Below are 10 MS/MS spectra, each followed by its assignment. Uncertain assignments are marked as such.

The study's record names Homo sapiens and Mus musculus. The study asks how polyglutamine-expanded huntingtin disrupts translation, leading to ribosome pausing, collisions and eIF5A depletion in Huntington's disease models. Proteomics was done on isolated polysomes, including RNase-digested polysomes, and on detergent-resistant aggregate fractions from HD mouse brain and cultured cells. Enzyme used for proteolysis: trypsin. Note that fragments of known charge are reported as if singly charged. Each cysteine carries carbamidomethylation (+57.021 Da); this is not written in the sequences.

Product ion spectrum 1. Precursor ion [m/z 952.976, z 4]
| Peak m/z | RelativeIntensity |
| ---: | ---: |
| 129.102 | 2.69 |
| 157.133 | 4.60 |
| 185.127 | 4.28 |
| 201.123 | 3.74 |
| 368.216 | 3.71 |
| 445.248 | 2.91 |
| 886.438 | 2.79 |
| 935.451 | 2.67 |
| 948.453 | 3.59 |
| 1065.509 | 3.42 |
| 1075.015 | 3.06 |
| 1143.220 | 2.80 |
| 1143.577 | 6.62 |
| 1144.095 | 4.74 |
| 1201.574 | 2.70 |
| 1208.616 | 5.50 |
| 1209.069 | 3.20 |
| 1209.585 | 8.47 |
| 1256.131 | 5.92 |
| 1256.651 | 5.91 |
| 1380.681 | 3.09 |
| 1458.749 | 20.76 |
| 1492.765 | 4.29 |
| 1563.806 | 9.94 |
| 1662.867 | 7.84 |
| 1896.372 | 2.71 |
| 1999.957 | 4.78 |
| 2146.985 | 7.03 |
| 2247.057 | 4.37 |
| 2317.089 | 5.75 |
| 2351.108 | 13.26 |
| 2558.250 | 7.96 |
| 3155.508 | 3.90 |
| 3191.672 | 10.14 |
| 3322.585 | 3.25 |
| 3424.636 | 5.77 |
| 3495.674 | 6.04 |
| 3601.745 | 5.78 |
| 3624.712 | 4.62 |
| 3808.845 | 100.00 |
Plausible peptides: unknown

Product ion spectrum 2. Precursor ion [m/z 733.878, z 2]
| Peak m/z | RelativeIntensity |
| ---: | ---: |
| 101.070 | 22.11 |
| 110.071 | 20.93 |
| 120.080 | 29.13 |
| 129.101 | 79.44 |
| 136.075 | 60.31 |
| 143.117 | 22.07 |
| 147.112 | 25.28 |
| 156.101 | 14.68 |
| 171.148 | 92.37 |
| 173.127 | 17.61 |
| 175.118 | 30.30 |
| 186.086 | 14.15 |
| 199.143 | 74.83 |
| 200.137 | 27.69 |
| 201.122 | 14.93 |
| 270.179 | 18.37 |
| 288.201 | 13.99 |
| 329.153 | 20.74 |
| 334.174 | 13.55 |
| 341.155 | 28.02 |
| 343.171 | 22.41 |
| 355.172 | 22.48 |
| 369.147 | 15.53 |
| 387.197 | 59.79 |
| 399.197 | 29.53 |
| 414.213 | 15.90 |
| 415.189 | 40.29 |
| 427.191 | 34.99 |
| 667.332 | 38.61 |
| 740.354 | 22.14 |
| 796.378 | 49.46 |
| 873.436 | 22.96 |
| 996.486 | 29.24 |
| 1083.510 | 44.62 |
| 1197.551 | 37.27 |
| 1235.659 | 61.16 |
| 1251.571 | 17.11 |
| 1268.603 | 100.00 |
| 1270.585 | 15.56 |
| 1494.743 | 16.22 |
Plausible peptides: {"VVANSK[Lactyl]ESYELR": "likely"}
Labelled peaks: 1268.603 = y10, 171.148 = a2, 199.143 = b2, 136.075 = Y immonium, 796.378 = y6, 1083.510 = y8, 667.332 = y5, 1197.551 = y9, 175.118 = y1, 996.486 = y7, 270.179 = b3, 1251.571 = y10-NH3, 186.086 = int. AN, 288.201 = y2

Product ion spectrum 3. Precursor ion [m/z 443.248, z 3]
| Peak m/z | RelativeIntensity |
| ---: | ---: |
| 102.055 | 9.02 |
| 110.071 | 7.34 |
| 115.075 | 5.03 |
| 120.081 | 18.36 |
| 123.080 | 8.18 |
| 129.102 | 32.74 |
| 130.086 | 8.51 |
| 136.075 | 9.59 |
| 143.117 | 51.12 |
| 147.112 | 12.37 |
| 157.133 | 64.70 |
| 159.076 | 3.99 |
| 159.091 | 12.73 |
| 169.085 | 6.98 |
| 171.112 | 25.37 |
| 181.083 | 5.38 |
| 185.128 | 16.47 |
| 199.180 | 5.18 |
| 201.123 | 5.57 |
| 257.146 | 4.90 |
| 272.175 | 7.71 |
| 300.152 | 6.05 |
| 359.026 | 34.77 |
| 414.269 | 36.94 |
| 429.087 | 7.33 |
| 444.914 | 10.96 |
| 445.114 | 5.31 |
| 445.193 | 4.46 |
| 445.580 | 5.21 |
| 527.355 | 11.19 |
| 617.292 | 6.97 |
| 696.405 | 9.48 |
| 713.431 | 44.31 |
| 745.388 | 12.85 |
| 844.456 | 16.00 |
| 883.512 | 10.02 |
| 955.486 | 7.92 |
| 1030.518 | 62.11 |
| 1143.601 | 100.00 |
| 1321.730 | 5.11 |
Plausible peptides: no peptide assigned

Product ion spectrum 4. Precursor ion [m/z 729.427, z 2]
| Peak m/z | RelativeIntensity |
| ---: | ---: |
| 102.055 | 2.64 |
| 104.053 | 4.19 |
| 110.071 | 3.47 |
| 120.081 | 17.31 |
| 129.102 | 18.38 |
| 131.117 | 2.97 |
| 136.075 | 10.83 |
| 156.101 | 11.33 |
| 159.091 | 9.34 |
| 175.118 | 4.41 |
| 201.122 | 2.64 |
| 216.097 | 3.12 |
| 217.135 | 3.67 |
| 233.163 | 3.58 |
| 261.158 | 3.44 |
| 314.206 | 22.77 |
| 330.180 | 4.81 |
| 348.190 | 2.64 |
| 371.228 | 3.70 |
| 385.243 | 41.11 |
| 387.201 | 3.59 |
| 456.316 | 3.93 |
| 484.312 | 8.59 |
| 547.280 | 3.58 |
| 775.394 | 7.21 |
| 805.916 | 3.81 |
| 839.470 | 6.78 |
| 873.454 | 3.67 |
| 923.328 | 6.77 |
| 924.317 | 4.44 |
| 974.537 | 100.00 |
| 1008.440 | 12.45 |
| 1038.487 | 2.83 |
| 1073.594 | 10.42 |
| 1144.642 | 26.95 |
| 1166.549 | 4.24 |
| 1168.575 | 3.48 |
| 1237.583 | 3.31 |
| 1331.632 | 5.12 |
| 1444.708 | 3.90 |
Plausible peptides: {"IK[Lactyl]AVPQLQGYLR": "toss-up"}
Labelled peaks: 974.537 = y8, 385.243 = b3, 1144.642 = y10, 314.206 = b2, 136.075 = Y immonium, 484.312 = b4, 175.118 = y1, 456.316 = a4, 371.228 = int. K[Lactyl]AV

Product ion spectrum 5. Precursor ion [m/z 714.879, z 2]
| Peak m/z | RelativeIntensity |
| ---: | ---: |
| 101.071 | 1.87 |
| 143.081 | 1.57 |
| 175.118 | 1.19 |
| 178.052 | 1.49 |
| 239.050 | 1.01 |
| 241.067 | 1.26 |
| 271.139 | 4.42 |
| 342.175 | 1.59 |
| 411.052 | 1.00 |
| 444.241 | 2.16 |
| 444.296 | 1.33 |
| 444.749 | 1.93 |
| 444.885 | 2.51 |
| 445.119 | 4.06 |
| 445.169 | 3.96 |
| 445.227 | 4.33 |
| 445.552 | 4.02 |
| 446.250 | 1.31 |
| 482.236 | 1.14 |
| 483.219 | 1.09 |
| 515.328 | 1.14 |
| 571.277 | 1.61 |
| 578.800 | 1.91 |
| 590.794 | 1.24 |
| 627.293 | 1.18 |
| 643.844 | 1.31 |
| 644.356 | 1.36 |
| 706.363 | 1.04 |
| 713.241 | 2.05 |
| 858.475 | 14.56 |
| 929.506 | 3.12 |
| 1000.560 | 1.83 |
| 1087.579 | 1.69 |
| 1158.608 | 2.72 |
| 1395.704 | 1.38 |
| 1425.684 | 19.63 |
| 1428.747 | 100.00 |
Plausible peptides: {"AAQASAAPKAGTATGR": "very likely"}
Cleavage: one end was not made by the enzyme
Order taken from the database: P8-G15
Labelled peaks: 1428.747 = parent, 858.475 = y9, 271.139 = b3, 929.506 = y10, 1158.608 = y13, 101.071 = Q immonium, 1000.560 = y11, 1087.579 = y12, 571.277 = b7, 342.175 = b4, 143.081 = b2, 643.844 = y14++, 590.794 = b14-NH3++, 175.118 = y1, 482.236 = b6-H2O, 483.219 = b6-NH3, 706.363 = parent-NH3++

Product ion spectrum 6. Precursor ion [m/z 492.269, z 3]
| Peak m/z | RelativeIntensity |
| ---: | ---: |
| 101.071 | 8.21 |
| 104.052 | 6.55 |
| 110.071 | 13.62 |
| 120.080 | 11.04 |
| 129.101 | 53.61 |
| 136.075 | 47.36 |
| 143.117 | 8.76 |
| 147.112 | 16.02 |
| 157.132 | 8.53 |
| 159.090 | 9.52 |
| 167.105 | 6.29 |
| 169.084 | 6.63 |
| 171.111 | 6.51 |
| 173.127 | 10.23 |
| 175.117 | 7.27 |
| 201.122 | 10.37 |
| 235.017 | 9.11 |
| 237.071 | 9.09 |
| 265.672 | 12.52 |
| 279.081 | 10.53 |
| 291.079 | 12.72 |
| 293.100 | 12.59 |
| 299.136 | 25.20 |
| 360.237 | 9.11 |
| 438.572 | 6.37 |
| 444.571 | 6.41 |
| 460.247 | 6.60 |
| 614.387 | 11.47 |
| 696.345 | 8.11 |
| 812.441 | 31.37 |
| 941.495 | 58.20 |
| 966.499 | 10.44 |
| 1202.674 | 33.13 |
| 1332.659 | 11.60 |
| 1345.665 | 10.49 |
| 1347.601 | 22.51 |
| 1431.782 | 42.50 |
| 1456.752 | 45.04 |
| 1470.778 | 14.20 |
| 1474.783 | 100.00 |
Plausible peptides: not identified

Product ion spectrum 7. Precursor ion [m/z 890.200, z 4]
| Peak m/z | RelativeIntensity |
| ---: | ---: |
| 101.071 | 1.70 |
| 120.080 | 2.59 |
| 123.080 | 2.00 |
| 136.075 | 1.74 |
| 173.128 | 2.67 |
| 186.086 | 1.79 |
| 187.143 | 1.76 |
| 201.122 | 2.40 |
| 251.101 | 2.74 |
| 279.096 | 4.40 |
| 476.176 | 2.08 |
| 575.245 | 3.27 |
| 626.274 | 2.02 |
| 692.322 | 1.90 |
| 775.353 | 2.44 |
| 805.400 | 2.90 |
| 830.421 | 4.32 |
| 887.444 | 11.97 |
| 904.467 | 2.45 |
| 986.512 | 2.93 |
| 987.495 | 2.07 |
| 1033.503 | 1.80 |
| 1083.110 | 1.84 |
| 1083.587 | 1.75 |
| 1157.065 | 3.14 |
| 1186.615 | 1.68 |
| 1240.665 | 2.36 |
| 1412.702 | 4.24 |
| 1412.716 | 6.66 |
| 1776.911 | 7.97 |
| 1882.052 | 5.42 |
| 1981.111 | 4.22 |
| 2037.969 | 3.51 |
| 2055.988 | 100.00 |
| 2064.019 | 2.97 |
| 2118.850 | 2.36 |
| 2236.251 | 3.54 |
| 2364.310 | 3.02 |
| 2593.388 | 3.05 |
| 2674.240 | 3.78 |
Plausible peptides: {"DYVNSLLVQGGVGSLPGTSDSVPTLDVENICK[Crotonyl]R": "long shot"}
Labelled peaks: 2055.988 = y18, 887.444 = y6, 1412.716 = y11, 279.096 = b2, 2037.969 = y18-H2O, 1157.065 = y21++, 986.512 = y7, 805.400 = b7, 251.101 = a2, 173.128 = int. SL-CO, 904.467 = b8, 201.122 = int. SL, 692.322 = b6, 186.086 = int. QG, 136.075 = Y immonium, 101.071 = Q immonium

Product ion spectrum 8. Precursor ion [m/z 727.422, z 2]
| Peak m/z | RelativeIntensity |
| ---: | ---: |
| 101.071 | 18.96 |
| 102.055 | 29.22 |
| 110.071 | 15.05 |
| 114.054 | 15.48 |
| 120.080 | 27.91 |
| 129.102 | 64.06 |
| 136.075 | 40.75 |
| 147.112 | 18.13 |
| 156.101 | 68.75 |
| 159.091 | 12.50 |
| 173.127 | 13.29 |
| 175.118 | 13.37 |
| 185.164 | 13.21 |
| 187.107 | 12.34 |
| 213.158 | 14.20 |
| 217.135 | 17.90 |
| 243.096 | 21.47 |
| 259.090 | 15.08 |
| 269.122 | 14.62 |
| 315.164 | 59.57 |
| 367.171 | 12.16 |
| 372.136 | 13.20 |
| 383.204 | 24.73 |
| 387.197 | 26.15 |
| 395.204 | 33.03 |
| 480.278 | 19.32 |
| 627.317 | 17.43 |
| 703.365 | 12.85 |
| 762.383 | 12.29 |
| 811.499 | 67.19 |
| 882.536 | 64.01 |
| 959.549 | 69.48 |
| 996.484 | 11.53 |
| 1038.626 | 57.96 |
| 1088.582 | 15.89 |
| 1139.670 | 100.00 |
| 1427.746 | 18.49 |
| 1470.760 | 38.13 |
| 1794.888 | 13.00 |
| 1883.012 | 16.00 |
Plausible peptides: {"NK[Lactyl]TGVAPIIDVVR": "toss-up"}
Labelled peaks: 1139.670 = y11, 811.499 = y7, 882.536 = y8, 315.164 = b2, 1038.626 = y10, 175.118 = y1

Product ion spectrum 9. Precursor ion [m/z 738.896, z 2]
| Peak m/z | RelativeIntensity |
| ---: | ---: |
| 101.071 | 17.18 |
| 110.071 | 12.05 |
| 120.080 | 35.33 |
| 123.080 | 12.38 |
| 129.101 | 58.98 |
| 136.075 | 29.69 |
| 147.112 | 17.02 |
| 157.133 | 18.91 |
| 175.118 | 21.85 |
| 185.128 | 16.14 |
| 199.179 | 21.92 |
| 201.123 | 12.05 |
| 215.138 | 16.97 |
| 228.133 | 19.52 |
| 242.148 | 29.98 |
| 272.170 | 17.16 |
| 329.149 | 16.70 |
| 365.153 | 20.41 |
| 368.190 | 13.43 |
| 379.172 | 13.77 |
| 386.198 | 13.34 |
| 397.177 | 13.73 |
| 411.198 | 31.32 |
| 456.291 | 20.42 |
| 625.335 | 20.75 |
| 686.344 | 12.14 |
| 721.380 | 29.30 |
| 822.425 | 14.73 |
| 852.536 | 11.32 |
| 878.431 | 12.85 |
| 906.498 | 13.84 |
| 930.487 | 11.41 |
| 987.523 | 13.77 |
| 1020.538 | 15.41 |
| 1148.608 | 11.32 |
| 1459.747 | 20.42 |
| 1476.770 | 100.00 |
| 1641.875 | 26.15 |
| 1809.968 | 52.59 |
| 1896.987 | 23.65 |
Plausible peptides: {"[Carbamyl]-AITGASLADIM[Oxidation]AKR": "long shot"}
Labelled peaks: 1476.770 = parent, 175.118 = y1, 625.335 = y12++, 228.133 = b2, 1020.538 = y9, 368.190 = b4-H2O, 386.198 = b4, 1148.608 = y11

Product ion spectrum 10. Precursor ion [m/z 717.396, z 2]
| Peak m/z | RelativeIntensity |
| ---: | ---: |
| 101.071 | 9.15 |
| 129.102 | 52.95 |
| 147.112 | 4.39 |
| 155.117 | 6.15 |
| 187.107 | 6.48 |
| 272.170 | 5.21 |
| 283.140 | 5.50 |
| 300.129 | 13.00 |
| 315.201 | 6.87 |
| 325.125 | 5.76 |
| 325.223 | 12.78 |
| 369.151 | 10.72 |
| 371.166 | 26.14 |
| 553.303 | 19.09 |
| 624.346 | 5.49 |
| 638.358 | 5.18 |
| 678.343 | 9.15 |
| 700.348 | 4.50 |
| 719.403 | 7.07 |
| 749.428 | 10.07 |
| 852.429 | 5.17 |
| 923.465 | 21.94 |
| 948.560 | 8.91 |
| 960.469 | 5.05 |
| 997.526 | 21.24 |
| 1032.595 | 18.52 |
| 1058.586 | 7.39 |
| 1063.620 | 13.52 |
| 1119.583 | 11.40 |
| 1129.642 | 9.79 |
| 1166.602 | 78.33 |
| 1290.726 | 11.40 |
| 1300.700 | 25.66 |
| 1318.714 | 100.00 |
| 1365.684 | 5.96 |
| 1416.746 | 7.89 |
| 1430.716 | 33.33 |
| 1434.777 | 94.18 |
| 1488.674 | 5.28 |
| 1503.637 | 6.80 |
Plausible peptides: {"[Carbamyl]-GAQAPKGAQAPVKAP": "likely"}
Labelled peaks: 1318.714 = b14, 371.166 = b4, 1300.700 = b14-H2O, 923.465 = b10, 553.303 = int. PKGAQA, 1063.620 = y11, 300.129 = b3, 325.223 = int. PVK, 1119.583 = b12, 1290.726 = a14, 101.071 = Q immonium, 315.201 = y3, 187.107 = y2, 624.346 = b13++, 852.429 = b9